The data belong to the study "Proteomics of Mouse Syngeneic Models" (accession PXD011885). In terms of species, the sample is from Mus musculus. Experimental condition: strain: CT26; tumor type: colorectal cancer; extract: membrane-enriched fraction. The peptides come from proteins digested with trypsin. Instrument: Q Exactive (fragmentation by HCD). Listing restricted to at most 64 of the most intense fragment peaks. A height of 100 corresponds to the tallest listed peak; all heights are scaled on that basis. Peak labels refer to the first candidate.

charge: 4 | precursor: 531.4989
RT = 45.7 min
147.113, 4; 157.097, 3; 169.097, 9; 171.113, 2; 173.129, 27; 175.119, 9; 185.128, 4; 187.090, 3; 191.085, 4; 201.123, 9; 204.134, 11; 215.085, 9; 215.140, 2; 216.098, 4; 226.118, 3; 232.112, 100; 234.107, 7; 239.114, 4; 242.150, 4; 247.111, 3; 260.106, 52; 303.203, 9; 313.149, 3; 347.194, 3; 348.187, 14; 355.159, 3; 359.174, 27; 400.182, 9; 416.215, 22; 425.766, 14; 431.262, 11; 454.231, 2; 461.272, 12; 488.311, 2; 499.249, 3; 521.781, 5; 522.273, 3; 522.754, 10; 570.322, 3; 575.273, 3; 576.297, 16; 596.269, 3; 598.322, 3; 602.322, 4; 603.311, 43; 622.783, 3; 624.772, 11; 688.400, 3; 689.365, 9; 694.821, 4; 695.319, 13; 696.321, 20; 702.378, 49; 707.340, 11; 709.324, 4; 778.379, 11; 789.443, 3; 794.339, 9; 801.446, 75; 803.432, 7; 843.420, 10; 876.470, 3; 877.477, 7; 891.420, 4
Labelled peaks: 576.297 -> y5, 348.187 -> y3, 461.272 -> y4, 707.340 -> y6, 624.772 -> b11++, 778.379 -> y7, 239.114 -> b2, 147.113 -> y1, 596.269 -> b10++
Peptide matches:
1) HTHIDKPDC[Carbamidomethyl]SGPAMDISNK - highly likely
Modified residues: carbamidomethylation on C9 | Elemental formula: C87H139N27O31S2 | Monoisotopic mass: 2121.9572 Da | Error: +4.4 ppm | Explained intensity: 11% | Bond coverage: 9 of 18 | Precursor neutral mass: 2121.966 Da
Probably co-isolated: C[Carbamidomethyl]VVVGDGAVGK [z=2] - 204.134 -> y2, 260.106 -> b2, 303.203 -> y3, 359.174 -> b3, 431.262 -> y5, 603.311 -> y7, 702.378 -> y8, 801.446 -> y9